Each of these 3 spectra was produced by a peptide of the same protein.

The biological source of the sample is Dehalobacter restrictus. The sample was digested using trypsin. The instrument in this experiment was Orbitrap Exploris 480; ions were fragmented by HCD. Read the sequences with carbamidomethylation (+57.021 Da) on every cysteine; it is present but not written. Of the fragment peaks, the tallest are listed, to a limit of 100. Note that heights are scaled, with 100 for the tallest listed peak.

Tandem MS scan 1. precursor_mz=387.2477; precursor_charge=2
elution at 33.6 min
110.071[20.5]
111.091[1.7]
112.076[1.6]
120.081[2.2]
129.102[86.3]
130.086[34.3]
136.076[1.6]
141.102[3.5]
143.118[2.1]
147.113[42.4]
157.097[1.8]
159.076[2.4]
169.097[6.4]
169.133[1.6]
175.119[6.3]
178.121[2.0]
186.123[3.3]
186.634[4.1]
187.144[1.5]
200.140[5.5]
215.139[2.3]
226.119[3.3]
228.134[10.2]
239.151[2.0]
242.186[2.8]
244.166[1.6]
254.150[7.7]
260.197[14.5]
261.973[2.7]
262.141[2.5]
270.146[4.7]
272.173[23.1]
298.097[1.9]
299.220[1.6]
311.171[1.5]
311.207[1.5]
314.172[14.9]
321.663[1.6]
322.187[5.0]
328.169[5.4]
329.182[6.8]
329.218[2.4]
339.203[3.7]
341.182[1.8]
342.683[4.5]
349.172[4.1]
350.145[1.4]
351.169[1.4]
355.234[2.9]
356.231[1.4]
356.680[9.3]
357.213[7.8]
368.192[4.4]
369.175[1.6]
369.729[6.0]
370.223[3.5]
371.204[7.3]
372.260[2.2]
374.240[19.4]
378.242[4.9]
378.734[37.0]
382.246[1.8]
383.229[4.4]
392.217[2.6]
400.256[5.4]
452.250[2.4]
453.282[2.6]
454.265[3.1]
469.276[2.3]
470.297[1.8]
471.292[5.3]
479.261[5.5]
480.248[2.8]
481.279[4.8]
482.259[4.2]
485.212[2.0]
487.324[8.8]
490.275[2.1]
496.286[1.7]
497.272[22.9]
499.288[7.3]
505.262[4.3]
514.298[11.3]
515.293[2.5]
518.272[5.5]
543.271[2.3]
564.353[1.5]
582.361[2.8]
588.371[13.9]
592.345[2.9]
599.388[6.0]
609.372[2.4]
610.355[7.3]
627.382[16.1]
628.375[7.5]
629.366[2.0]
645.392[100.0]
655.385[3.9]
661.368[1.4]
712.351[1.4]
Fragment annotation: {"147.113": "y1 +K", "260.197": "y2 +L", "374.240": "y3 +N", "487.324": "y4 +I", "244.166": "y4++", "588.371": "y5 +T", "645.392": "y6 +G", "186.123": "b2 +KG", "400.256": "b4 +TI", "514.298": "b5 +N", "627.382": "b6 +L", "129.102": "y1-H2O", "130.086": "y1-NH3", "242.186": "y2-H2O", "356.231": "y3-H2O", "357.213": "y3-NH3", "470.297": "y4-NH3", "169.097": "b2-NH3", "270.146": "b3-NH3", "382.246": "b4-H2O", "383.229": "b4-NH3", "496.286": "b5-H2O", "497.272": "b5-NH3", "609.372": "b6-H2O", "610.355": "b6-NH3", "372.260": "a4", "599.388": "a6", "378.242": "parent-H2O++", "378.734": "parent-NH3++", "159.076": "GT internal", "187.144": "TI-CO internal", "200.140": "IN-CO internal", "215.139": "TI internal", "228.134": "IN internal", "311.171": "TIN-H2O internal", "329.182": "TIN internal"}
Shortlist: {"KGTINLK": 0.99}

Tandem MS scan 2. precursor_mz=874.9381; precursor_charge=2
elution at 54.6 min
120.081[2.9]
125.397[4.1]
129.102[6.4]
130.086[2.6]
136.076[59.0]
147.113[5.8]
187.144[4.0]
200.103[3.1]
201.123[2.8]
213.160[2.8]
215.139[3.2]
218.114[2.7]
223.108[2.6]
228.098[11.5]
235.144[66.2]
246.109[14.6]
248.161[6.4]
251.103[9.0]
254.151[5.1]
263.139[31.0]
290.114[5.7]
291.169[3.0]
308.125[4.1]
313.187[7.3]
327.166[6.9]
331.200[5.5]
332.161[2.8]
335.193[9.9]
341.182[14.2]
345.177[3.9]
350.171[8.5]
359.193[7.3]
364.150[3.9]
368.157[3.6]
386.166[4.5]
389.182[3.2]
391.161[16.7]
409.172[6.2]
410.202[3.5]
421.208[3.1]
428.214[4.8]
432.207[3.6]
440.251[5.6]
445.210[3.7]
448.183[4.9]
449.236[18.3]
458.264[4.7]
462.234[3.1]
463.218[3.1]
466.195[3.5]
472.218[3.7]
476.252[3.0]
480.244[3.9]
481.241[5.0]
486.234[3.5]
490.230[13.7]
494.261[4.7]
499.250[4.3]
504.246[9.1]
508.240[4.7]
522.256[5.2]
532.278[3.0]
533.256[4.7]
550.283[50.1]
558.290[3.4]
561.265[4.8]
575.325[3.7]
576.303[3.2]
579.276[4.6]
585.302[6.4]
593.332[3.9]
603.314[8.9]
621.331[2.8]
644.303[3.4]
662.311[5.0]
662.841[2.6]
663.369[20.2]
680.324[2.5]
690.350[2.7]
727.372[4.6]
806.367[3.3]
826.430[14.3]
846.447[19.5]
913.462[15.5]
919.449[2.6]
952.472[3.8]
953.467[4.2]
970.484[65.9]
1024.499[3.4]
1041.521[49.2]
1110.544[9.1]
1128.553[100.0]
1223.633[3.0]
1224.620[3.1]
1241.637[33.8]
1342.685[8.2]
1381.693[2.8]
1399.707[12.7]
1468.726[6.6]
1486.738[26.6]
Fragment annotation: {"147.113": "y1 +K", "248.161": "y2 +T", "335.193": "y3 +S", "449.236": "y4 +N", "550.283": "y5 +T", "663.369": "y6 +I", "826.430": "y7 +Y", "913.462": "y8 +S", "970.484": "y9 +G", "1041.521": "y10 +A", "1128.553": "y11 +S", "1241.637": "y12 +L", "1342.685": "y13 +T", "1399.707": "y14 +G", "1486.738": "y15 +S", "263.139": "b2 +VY", "350.171": "b3 +S", "508.240": "b5 +GT", "129.102": "y1-H2O", "130.086": "y1-NH3", "432.207": "y4-NH3", "532.278": "y5-H2O", "533.256": "y5-NH3", "952.472": "y9-H2O", "1024.499": "y10-NH3", "1110.544": "y11-H2O", "1223.633": "y12-H2O", "1224.620": "y12-NH3", "662.841": "y13-H2O++", "1381.693": "y14-H2O", "1468.726": "y15-H2O", "332.161": "b3-H2O", "389.182": "b4-H2O", "490.230": "b5-H2O", "603.314": "b6-H2O", "690.350": "b7-H2O", "235.144": "a2", "480.244": "a5", "187.144": "TL-CO internal", "201.123": "LS internal", "215.139": "TL internal", "223.108": "YS-CO internal", "228.098": "SGT-H2O internal", "246.109": "SGT internal", "251.103": "YS internal", "290.114": "YSG-H2O internal", "308.125": "YSG internal", "359.193": "SGTL internal", "409.172": "YSGT internal", "421.208": "GSYI internal", "136.076": "imm Y", "953.467": "y9-H2O M+1"}
Shortlist: {"VYSGTLSAGSYITNSTK": 0.99}

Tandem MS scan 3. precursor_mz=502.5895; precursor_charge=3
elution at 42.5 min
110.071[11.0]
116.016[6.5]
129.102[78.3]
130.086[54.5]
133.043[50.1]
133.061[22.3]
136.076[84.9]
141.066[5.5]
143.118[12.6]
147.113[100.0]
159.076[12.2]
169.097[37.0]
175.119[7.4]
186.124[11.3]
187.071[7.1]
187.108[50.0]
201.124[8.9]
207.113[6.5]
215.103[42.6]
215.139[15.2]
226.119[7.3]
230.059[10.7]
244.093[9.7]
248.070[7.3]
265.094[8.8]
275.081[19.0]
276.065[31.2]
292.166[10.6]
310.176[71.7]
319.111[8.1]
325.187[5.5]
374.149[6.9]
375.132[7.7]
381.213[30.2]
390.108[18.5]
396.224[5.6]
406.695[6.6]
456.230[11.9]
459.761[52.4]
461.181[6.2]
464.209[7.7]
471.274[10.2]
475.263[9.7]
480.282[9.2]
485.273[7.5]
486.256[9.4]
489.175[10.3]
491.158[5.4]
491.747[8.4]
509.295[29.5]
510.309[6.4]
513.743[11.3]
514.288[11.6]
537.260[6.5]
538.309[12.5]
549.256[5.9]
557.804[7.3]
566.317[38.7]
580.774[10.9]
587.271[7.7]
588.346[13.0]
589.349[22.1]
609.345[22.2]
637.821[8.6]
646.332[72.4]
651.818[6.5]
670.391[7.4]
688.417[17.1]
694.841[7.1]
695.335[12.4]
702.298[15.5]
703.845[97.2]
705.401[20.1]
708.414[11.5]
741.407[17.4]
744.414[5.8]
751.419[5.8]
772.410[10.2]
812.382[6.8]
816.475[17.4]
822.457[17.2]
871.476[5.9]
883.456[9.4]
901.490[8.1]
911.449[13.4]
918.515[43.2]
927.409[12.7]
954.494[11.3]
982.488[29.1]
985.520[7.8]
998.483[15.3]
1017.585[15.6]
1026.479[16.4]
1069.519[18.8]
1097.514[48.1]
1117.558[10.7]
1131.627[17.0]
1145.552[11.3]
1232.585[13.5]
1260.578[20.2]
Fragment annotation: {"147.113": "y1 +K", "310.176": "y2 +Y", "381.213": "y3 +A", "480.282": "y4 +V", "918.515": "y8", "459.761": "y8++", "1017.585": "y9 +V", "509.295": "y9++", "1131.627": "y10 +N", "566.317": "y10++", "646.332": "y11++ +C", "703.845": "y12++ +D", "215.103": "b2 +VD", "375.132": "b3 +C", "489.175": "b4 +N", "1026.479": "b9", "513.743": "b9++", "129.102": "y1-H2O", "130.086": "y1-NH3", "292.166": "y2-H2O", "901.490": "y8-NH3", "557.804": "y10-NH3++", "637.821": "y11-NH3++", "694.841": "y12-H2O++", "695.335": "y12-NH3++", "187.108": "a2", "461.181": "a4", "998.483": "a9", "226.119": "PQ internal", "248.070": "DC-CO internal", "275.081": "CN internal", "276.065": "DC internal", "325.187": "PQV internal", "374.149": "CNV internal", "390.108": "DCN internal", "396.224": "PQVA internal", "133.043": "imm C(cam)", "136.076": "imm Y"}
Shortlist: {"VDCNVGRPQVAYK": 0.99}

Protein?
Elongation factor G (fusA, A0A857DG05).

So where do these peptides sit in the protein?
KGTINLK (246-252), VYSGTLSAGSYITNSTK (329-345), VDCNVGRPQVAYK (470-482).

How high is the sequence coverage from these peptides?
37 of 692 amino acid residues (5%).